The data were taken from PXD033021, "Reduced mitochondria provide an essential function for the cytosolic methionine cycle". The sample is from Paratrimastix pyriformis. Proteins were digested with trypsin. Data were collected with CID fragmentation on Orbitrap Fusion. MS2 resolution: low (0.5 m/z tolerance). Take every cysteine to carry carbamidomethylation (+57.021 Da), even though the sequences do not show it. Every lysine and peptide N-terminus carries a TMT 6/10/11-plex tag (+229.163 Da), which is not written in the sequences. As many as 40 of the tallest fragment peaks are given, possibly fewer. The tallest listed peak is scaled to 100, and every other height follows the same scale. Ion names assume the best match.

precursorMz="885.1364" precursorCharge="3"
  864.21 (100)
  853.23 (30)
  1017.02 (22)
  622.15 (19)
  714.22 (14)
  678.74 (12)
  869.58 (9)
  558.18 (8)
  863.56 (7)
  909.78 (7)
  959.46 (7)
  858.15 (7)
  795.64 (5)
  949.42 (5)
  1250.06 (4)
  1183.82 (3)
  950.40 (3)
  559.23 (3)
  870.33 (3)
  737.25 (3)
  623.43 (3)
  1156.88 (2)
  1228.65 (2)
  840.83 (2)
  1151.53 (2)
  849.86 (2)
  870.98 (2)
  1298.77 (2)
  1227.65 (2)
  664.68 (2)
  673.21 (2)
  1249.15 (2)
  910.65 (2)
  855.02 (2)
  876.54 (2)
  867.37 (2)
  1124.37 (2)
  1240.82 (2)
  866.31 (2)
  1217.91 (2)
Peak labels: 622.15 -> y5+, 737.25 -> y6+, 949.42 -> y8+, 558.18 -> b6++, 678.74 -> b8++, 714.22 -> b9++, 795.64 -> b10++, 853.23 -> b11++, 909.78 -> b12++, 1017.02 -> b14++, 950.40 -> y8+ isotope
Match: IN[Deamidated]KPTTQIAYDLVDM[Oxidation]GENR - low; alternatively INKPTTQ[Deamidated]IAYDLVDM[Oxidation]GENR - very low
These differ only in where the modification sits.
Neutral mass: 2652.387 Da